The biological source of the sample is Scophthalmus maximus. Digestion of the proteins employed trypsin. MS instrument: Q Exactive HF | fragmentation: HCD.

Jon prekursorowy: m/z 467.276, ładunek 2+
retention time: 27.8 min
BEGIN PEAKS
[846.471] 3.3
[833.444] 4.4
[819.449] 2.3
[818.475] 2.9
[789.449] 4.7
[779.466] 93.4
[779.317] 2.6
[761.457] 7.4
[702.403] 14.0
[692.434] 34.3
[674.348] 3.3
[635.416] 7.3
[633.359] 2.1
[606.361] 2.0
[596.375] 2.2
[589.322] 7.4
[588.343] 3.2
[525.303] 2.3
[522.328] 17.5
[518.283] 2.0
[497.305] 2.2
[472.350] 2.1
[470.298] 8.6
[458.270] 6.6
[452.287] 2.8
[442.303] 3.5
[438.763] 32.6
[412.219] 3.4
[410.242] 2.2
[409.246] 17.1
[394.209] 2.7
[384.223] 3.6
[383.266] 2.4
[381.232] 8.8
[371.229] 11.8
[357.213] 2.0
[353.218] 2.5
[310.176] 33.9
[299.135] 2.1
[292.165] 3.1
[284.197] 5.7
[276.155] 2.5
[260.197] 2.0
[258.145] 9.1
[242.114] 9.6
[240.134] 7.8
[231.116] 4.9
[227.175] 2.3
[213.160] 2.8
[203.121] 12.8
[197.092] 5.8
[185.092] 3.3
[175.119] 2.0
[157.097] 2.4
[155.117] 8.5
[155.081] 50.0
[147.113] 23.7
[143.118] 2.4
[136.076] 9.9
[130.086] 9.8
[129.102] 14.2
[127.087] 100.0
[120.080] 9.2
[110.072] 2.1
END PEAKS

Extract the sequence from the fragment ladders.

The precursor, m/z 467.276 with charge state 2+, has neutral mass 932.537 Da.

y series, reading in from the C-terminus, initial value water plus a proton (19.018):
y1 147.113: +128.095 = K
y2 310.176: +163.063 = Y
y3 409.246: +99.070 = V
y4 522.328: +113.082 = L/I
y5 635.416: +113.088 = L/I
y6 692.434: +57.018 = G
y7 779.466: +87.032 = S
From the end of the y ladder to the whole peptide (MH+): 154.08 = a gap that could be G + P

b series from the N-terminal end, starting value H+ (1.007):
b2 155.081: +154.074 = a gap that could be G + P
b3 242.114: +87.033 = S
b4 299.135: +57.021 = G
b5 412.219: +113.084 = L/I
b6 525.303: +113.084 = L/I
Mass difference, last b ion to MH+ minus H2O: 390.23 = a gap, not read here

Combined: [154.074 Da]SGLLVYK. These steps give only the mass of each gap. I and L are not distinguished.

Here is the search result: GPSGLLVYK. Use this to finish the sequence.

Gap 154.074 -> GP (154.074)
Total: 932.533 Da calculated, 932.537 Da from the precursor.

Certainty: near certain, 99%
Labelled peaks:
  127.087 a2
  779.466 y7
  155.081 b2
  692.434 y6
  310.176 y2
  438.763 y8++
  147.113 y1
  522.328 y4
  409.246 y3
  129.102 y1-H2O
  371.229 int SGLL
  136.076 immonium Y
  130.086 y1-NH3
  242.114 b3
  258.145 int SGL
  381.232 y7-H2O++
  240.134 int SGL-H2O
  761.457 y7-H2O
  635.416 y5
  458.270 p-H2O++
  284.197 int GLL
  384.223 a5
  412.219 b5
  185.092 int PS
  292.165 y2-H2O
  213.160 int LV
  394.209 b5-H2O
  383.266 int GLLV
  157.097 int PS-CO
  227.175 int LL
  525.303 b6
  497.305 a6
  299.135 b4
  606.361 b7-H2O
Likely interfering peptide: VMIALEEK, 2+, precursor 466.76. Ions: b2 231.116, y2 276.155, y4 518.283, y5 589.322, y6 702.403, y7 833.444